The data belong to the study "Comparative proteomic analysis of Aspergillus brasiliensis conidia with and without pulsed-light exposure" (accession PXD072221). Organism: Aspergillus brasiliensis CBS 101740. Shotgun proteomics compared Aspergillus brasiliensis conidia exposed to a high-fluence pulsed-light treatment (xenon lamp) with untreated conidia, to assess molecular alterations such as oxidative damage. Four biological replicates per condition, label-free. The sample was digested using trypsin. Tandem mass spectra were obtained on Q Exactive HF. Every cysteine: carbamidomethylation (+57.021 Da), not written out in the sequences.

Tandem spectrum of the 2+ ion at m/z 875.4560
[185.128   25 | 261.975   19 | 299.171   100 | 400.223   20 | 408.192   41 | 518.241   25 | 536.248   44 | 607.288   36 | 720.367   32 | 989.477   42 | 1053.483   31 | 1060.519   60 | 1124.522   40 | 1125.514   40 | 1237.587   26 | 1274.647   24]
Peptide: LANITLAWM[Oxidation]IAQCTK [very high]
Mods: oxidation on M9
Elemental formula: C77H128N20O22S2
Explained intensity: 76%
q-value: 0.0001
Organism: Aspergillus brasiliensis
Explained peaks:
185.128 → b2
299.171 → b3
408.192 → y3
518.241 → y4-H2O
536.248 → y4
607.288 → y5
720.367 → y6
1053.483 → y8
1060.519 → y9-CH4SO
1124.522 → y9
1274.647 → y11-CH4SO